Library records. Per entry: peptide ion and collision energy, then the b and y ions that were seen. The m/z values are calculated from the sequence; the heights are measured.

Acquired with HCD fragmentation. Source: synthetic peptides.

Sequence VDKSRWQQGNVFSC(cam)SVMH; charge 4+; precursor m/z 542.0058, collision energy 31
156.077	100	y1
215.103	6	b2
287.117	33	y2
317.128	7	y5++
360.644	5	y6++
386.186	8	y3
400.535	5	b10+++
430.230	2	b4
433.558	2	b11+++
434.178	7	y7++
473.218	29	y4
511.592	5	b13+++
514.767	7	b8++
543.278	10	b9++
600.299	95	b10++
633.248	20	y5
649.834	66	b11++
720.280	56	y6
723.368	5	b12++
766.884	3	b13++
867.349	6	y7
1085.549	2	b9
1199.592	3	b10

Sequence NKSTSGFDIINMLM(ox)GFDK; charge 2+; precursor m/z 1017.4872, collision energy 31
147.113	21	y1
243.145	100	b2
262.140	36	y2
330.177	64	b3
409.208	13	y3
431.225	28	b4
466.230	69	y4
518.257	15	b5
575.278	5	b6
613.265	51	y5
722.347	28	b7
726.349	36	y6
837.374	44	b8
857.390	26	y7
950.458	33	b9
960.466	23	y17++
971.432	74	y8
1063.542	28	b10
1084.517	51	y9
1177.585	15	b11
1197.601	23	y10
1312.628	33	y11
1421.709	5	b13
1459.696	5	y12
1516.717	21	y13
1603.750	15	y14
1791.829	15	y16

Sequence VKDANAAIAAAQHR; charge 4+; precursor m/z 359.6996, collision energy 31
156.593	2	y2++
175.119	53	y1
220.622	4	y3++
228.171	6	b2
256.140	30	y4++
264.642	3	b5++
291.659	62	y5++
300.161	6	b6++
312.178	36	y2
327.178	80	y6++
383.720	22	y7++
414.235	7	b4
419.238	5	y8++
440.236	44	y3
454.757	2	y9++
511.274	84	y4
528.278	12	b5
547.297	2	y11++
582.311	95	y5
599.315	22	b6
653.348	100	y6
670.352	7	b7
766.432	5	y7

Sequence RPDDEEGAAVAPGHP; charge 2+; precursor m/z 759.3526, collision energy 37
116.071	9	y1
253.130	19	y2
254.161	20	b2
310.151	28	y3
369.188	25	b3
400.164	4	b7++
407.204	41	y4
435.683	11	b8++
471.202	16	b9++
478.241	8	y5
484.215	31	b4
520.736	6	b10++
556.254	3	b11++
613.258	6	b5
701.821	4	b14++
742.300	10	b6
799.322	8	b7
870.359	19	b8
941.396	69	b9
1040.464	60	b10
1111.501	100	b11
1208.554	2	b12
1265.576	63	b13
1402.635	2	b14

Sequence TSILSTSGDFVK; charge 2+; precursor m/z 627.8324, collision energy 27
147.113	4	y1
189.087	20	b2
246.181	3	y2
302.171	41	b3
393.250	4	y3
415.255	11	b4
477.251	2	y9++
502.287	2	b5
508.277	1	y4
533.793	4	y10++
565.298	9	y5
652.330	16	y6
753.378	28	y7
840.410	100	y8
953.494	65	y9
1066.578	12	y10
1153.610	1	y11

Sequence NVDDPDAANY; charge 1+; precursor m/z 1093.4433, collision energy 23
214.119	3	b2
329.146	1	b3
438.198	2	y4
444.173	11	b4
541.225	3	b5
650.278	99	y6
656.252	12	b6
727.289	61	b7
765.305	20	y7
798.326	100	b8
880.332	14	y8
912.369	50	b9
979.400	3	y9

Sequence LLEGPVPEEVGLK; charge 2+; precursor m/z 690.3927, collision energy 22
147.113	4	y1
227.175	77	b2
317.218	7	y3
356.218	34	b3
386.216	7	y7++
413.239	22	b4
416.287	4	y4
484.277	11	y9++
510.292	1	b5
512.787	11	y10++
545.329	3	y5
577.309	66	y11++
609.361	27	b6
633.851	19	y12++
674.372	2	y6
771.425	100	y7
870.493	3	y8
964.499	2	b9
967.546	46	y9
1024.567	64	y10
1063.567	3	b10
1153.610	51	y11
1233.672	2	b12
1266.694	1	y12

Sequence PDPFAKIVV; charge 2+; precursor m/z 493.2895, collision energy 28
118.086	15	y1
213.087	81	b2
217.155	12	y2
310.140	2	b3
385.216	6	b7++
387.250	100	y7++
434.750	14	b8++
444.763	4	y8++
457.208	3	b4
458.334	5	y4
528.245	6	b5
529.371	12	y5
676.439	9	y6
769.424	11	b7
773.492	75	y7
868.493	7	b8
888.519	10	y8

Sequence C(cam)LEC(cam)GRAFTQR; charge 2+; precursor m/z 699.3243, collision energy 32
175.119	100	y1
274.122	46	b2
403.165	31	b3
404.225	9	y3
418.230	14	y7++
498.246	65	y8++
551.294	15	y4
622.331	35	y5
994.423	14	b8
1095.471	8	b9
1223.530	34	b10

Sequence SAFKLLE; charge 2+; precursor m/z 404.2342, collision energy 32
148.060	100	y1
159.076	89	b2
261.145	29	y2
306.145	11	b3
374.229	12	y3
434.240	10	b4
502.324	86	y4
547.324	52	b5
649.392	65	y5
660.408	11	b6
720.429	8	y6

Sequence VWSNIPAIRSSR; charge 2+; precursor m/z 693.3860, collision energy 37
175.119	45	y1
262.151	7	y2
286.155	100	b2
349.183	21	y3
373.187	24	b3
393.733	52	y7++
450.275	17	y8++
487.230	21	b4
507.296	7	y9++
550.812	28	y10++
600.314	14	b5
643.852	62	y11++
689.405	7	y6
786.458	93	y7
899.542	7	y8
1013.585	7	y9
1037.589	3	b9
1100.617	31	y10
1211.653	3	b11

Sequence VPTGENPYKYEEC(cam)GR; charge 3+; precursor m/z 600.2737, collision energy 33
175.119	4	y1
197.128	10	b2
232.140	3	y2
298.176	1	b3
392.171	12	y3
407.163	2	y6++
471.211	10	y7++
521.214	17	y4
552.743	3	y8++
598.283	9	b6
601.269	28	y9++
650.256	26	y5
658.290	20	y10++
722.812	4	y11++
751.322	49	y12++
784.340	1	b13++
801.846	100	y13++
813.320	60	y6
850.373	42	y14++
858.399	2	b8
941.415	23	y7
1104.478	5	y8
1201.531	19	y9
1315.574	3	y10

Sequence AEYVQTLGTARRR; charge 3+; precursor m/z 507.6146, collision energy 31
175.119	17	y1
201.087	38	b2
358.717	4	y6++
364.150	15	b3
415.259	7	y7++
463.219	2	b4
465.783	29	y8++
529.812	94	y9++
579.347	67	y10++
660.878	100	y11++
725.400	9	y12++

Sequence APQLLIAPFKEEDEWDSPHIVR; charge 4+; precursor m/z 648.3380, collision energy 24
169.097	34	b2
175.119	7	y1
262.669	10	y4++
274.187	7	y2
297.156	21	b3
311.195	17	y5++
354.711	31	y6++
387.271	7	y3
410.240	41	b4
412.225	7	y7++
505.264	14	y8++
523.324	34	b5
524.330	14	y4
547.262	7	y13+++
569.786	10	y9++
621.383	17	y5
627.299	14	y10++
628.636	86	y15+++
636.408	28	b6
652.315	83	y16+++
690.009	97	y17+++
691.820	10	y11++
707.445	17	b7
708.415	10	y6
727.704	97	y18+++
756.342	17	y12++
765.399	100	y19+++
808.085	55	y20+++
820.389	7	y13++
823.442	17	y7
840.436	7	y21+++
941.965	7	b16++
942.450	38	y15++
977.968	17	y16++
1009.521	3	y8
1034.510	7	y17++
1091.052	3	y18++